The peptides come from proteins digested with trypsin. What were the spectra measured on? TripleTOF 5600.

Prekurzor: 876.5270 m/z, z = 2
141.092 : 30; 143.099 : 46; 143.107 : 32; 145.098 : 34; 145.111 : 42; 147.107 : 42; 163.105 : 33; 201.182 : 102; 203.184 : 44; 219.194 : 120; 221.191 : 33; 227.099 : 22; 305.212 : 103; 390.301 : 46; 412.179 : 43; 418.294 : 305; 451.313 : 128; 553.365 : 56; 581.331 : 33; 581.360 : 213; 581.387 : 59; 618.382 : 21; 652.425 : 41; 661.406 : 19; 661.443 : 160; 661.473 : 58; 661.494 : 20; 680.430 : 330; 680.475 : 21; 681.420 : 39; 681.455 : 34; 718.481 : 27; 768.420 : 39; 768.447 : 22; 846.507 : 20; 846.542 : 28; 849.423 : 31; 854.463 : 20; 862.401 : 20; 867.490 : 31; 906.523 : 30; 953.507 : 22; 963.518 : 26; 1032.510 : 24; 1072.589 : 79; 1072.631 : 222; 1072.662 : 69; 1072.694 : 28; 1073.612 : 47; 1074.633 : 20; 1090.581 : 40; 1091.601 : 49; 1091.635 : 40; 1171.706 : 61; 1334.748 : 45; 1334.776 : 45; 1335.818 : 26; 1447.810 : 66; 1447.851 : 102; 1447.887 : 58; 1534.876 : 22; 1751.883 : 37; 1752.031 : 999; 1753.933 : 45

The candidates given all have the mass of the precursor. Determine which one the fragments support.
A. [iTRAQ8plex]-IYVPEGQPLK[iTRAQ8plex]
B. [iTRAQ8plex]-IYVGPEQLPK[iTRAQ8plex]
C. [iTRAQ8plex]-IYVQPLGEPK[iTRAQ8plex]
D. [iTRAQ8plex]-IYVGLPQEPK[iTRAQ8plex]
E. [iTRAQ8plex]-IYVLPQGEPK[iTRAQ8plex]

Select A ([iTRAQ8plex]-IYVPEGQPLK[iTRAQ8plex]).

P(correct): 0.99
Peak labels:
b3	680.430
b1	418.294
y7	1072.631
b2	581.360
y3	661.443
y1	451.313
whole tag	305.212
y8	1171.706
a2	553.365
b7	1091.601
b7-18	1073.612
a1	390.301
y9	1334.776
a3	652.425
b5	906.523
y5	846.542